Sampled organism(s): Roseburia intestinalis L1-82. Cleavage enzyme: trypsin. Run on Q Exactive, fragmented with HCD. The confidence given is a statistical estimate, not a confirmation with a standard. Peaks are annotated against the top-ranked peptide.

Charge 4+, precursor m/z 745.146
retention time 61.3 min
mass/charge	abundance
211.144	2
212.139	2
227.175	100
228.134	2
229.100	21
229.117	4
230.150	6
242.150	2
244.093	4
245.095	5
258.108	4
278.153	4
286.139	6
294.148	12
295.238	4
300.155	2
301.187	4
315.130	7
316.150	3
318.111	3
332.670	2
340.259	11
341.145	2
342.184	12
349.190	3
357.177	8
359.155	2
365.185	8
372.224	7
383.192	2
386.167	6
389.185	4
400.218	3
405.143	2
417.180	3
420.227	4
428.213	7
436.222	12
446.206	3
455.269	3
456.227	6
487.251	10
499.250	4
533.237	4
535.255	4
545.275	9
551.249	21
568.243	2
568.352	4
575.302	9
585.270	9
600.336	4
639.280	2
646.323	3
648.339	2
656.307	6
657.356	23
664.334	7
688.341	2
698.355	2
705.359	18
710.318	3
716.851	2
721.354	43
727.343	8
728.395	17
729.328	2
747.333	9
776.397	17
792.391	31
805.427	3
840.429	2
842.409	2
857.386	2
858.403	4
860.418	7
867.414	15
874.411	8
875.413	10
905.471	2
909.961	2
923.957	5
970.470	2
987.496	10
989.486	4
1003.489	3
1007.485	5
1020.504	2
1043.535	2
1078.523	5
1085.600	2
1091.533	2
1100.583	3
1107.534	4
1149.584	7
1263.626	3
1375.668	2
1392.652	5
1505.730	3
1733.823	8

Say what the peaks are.
m/z 211.144: int. IP
m/z 227.175: b2
m/z 228.134: int. IN
m/z 229.100: int. PM
m/z 229.117: int. DI
m/z 230.150: y2-64
m/z 242.150: int. IAG
m/z 244.093: int. NE
m/z 258.108: int. DAA
m/z 286.139: int. EGV
m/z 294.148: y2
m/z 300.155: int. DIA
m/z 301.187: y3-64
m/z 315.130: int. NEA
m/z 316.150: int. SDI
m/z 318.111: int. MEG
m/z 332.670: y6^2+
m/z 340.259: b3
m/z 342.184: int. IPM
m/z 357.177: int. INE
m/z 359.155: int. GVSD
m/z 365.185: y3
m/z 372.224: y4-64
m/z 386.167: int. NEAA
m/z 389.185: int. KME
m/z 405.143: int. DAAM(+15.99)
m/z 417.180: int. MEGV
m/z 428.213: int. INEA
m/z 436.222: y4
m/z 446.206: int. KMEG
m/z 455.269: int. LIPM
m/z 456.227: int. PMIN
m/z 487.251: y5-64
m/z 533.237: y5-18
m/z 551.249: y5
m/z 568.352: b5
m/z 585.270: int. PMINE
m/z 600.336: y6-64
m/z 646.323: y6-18
m/z 656.307: int. PMINEA
m/z 657.356: y7-64
m/z 664.334: y6
m/z 721.354: y7
m/z 728.395: y8-64
m/z 792.391: y8
m/z 905.471: y9
m/z 1020.504: y10
m/z 1043.535: y11-64
m/z 1107.534: y11
m/z 1263.626: y13

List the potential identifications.
1. ILIPMINEAAFIKMEGVSDIAGIDAAM(+15.99)K	99%

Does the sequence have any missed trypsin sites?
Number missed: 1, directly after K13.

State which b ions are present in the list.
b2, b3 and b5.

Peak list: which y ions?
y2, y3, y4, y5, y6, y7, y8, y9, y10, y11 and y13.